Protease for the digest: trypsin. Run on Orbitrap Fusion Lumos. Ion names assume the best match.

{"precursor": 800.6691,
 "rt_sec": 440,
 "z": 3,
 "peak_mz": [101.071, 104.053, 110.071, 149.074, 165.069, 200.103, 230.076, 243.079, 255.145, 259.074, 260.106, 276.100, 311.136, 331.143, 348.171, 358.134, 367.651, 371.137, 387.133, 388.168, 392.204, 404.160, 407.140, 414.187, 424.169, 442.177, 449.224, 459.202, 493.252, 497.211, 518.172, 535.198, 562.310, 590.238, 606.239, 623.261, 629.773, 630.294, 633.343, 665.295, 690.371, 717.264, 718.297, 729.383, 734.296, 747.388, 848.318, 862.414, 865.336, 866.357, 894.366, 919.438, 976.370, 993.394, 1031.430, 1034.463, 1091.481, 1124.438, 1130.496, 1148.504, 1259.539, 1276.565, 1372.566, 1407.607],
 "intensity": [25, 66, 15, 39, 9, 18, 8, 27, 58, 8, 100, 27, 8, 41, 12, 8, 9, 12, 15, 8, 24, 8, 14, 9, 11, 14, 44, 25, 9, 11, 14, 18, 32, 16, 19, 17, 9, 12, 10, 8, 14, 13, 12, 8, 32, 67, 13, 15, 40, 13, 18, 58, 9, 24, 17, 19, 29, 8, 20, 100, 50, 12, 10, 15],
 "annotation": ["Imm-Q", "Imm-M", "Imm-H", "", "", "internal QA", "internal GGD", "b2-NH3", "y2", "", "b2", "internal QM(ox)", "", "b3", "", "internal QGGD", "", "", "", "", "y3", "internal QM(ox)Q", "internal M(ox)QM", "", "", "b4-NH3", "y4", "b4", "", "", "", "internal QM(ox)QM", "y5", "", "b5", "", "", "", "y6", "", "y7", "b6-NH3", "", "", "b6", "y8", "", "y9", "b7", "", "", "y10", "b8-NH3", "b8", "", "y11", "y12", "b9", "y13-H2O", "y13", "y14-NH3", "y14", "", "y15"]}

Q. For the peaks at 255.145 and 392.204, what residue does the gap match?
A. Subtraction gives 137.059, which matches the residue mass of histidine (H) (137.059).

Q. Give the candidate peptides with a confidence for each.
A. MQAQM(ox)QMQMQGGDGDGGALGHHV 0.90; else MQAQMQM(ox)QMQGGDGDGGALGHHV 0.10

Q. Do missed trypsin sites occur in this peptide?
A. None present.

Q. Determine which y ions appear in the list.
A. y2, y3, y4, y5, y6, y7, y8, y9, y10, y11, y12, y13, y14 and y15.

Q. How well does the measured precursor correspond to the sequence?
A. Theory gives m/z 800.6698; the error is then -0.8 ppm.